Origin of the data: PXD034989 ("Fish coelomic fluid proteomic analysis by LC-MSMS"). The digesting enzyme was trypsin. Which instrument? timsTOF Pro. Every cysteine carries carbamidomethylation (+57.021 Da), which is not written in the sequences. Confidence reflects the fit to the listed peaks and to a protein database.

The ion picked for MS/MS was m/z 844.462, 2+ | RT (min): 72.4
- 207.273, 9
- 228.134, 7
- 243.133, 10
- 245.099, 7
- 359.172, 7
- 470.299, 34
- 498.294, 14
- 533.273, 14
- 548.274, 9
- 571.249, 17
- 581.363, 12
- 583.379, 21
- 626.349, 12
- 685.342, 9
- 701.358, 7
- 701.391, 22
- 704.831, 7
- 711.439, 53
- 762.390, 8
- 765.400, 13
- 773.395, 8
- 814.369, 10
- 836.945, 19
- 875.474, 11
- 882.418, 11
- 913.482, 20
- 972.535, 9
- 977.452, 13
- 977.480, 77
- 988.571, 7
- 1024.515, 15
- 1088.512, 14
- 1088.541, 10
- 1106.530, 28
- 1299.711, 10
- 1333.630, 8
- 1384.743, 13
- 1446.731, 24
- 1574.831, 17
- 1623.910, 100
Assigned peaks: 765.400 y6; 977.480 y8; 1446.731 y12; 1574.831 y13; 470.299 b4; 583.379 b5; 711.439 b6; 913.482 y8-64; 1088.512 y9-17; 359.172 internal-MNL
ID: IKLDIQPDMNLLM[Oxidation]K (more likely than not); alternatively IKLDIQPDM[Oxidation]NLLMK (less likely)
Source protein: Serpin peptidase inhibitor, clade G (C1 inhibitor), member 1 (serping1, A0A8C9Z060)
Protein positions: 488-501